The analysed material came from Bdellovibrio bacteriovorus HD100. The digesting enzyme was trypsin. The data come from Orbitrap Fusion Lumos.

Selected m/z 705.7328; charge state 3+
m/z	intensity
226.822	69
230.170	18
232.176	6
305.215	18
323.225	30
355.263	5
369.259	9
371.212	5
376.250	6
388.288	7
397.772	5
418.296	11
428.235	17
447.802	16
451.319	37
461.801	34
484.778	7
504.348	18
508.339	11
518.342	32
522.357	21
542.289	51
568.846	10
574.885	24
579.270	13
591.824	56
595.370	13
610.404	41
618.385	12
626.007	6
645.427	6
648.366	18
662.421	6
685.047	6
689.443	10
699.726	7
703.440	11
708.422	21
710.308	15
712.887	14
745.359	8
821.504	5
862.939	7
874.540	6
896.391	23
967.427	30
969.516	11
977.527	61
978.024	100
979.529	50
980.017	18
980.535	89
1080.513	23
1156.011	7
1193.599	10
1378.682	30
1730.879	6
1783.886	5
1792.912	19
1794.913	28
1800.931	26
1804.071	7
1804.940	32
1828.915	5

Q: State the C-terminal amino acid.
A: It is arginine (R).

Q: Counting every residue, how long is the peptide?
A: The peptide is 13 residues long.

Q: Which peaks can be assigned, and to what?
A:
mz,ion
579.27,y(5)
710.31,y(6) +M
896.39,y(7) +W
967.43,y(8) +A
1080.51,y(9) +L
1193.60,y(10) +I
1378.68,y(12) +GQ
369.26,b(1)^2+ +(tmtpro)-K(tmtpro)
397.77,b(2)^2+ +G
461.80,b(3)^2+ +Q
518.34,b(4)^2+ +I
574.89,b(5)^2+ +L
610.40,b(6)^2+ +A
703.44,b(7)^2+ +W
699.73,p-H2O^3+
305.22,whole tag

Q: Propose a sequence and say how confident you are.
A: (tmtpro)-K(tmtpro)GQILAWMSSTER (99%)

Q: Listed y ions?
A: y5, y6, y7, y8, y9, y10 and y12.

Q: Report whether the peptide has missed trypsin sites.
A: 1 left uncut: after K1.

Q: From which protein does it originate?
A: Probable macrolide-specific efflux protein (Bd0708, Q6MPY0), residues 85 to 97.